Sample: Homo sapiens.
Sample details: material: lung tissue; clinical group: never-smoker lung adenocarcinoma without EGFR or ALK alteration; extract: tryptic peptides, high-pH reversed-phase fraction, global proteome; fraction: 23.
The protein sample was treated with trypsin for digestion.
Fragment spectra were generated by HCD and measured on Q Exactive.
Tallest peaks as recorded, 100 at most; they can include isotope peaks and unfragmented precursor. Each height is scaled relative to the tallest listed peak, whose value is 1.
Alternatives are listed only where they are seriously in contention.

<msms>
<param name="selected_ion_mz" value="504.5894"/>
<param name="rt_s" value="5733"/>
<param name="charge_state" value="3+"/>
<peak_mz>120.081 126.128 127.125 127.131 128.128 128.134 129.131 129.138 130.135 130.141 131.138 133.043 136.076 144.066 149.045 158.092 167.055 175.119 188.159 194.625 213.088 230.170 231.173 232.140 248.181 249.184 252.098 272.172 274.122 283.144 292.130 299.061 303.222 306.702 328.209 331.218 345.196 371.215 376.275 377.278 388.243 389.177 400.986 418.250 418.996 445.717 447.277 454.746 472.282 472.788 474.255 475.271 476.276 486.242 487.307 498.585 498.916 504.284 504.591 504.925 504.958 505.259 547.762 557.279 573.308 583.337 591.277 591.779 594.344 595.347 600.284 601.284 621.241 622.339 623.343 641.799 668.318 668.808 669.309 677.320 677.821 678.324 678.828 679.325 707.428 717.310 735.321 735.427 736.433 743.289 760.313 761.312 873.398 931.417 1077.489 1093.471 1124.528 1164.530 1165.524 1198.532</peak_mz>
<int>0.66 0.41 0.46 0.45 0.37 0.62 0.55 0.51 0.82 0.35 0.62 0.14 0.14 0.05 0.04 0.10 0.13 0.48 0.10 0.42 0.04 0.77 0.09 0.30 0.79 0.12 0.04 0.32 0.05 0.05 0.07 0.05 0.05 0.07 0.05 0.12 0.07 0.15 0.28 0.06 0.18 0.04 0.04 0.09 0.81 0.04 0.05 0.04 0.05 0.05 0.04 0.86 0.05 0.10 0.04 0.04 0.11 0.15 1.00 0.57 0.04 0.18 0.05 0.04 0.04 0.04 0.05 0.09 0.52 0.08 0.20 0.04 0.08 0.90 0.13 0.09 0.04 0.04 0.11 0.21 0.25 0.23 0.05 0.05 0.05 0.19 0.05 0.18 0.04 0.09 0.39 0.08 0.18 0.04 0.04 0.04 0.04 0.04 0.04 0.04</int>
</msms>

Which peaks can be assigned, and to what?
120.081 F immonium, 126.128 reporter ion, 127.125 reporter ion, 127.131 reporter ion, 128.128 reporter ion, 128.134 reporter ion, 129.131 reporter ion, 129.138 reporter ion, 130.135 reporter ion, 130.141 reporter ion, 131.138 reporter ion, 133.043 C(cam) immonium, 158.092 y1-NH3, 175.119 y1, 194.625 y3^2, 230.170 tag ion, 231.173 tag ion+i, 232.140 y2, 274.122 LC[Carbamidomethyl] internal, 292.130 SGF internal, 303.222 a1, 331.218 b1, 371.215 y3-NH3, 388.243 y3, 389.177 y6^2, 418.250 b2, 445.717 y7^2, 447.277 a3, 475.271 b3, 476.276 b3+i, 486.242 y4-NH3, 498.585 precursor-H2O^3, 498.916 precursor-NH3^3, 504.591 precursor^3, 504.925 precursor^3+i, 505.259 precursor^3+2i, 547.762 y9^2, 591.277 y10^2, 594.344 a4, 595.347 a4+i, 600.284 y5-NH3, 601.284 y5-NH3+i, 622.339 b4, 623.343 b4+i, 707.428 a5, 735.427 b5, 736.433 b5+i, 760.313 y6-NH3, 761.312 y6-NH3+i, 873.398 y7-NH3, 1077.489 y9-NH3, 1124.528 b8, 1164.530 y10-NH3, 1165.524 y10-NH3+i

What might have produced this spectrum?
1. [TMT6plex]-TSGFLC[Carbamidomethyl]NDRGR: 0.99

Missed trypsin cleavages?
1, on the C-terminal side of R9.

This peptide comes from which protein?
Integrin beta-4 (ITGB4, P16144), residues 546 to 556.

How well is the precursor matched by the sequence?
Expected m/z 504.5911; deviation -3.3 ppm.

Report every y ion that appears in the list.
y1, y2, y3, y6, y7, y9 and y10.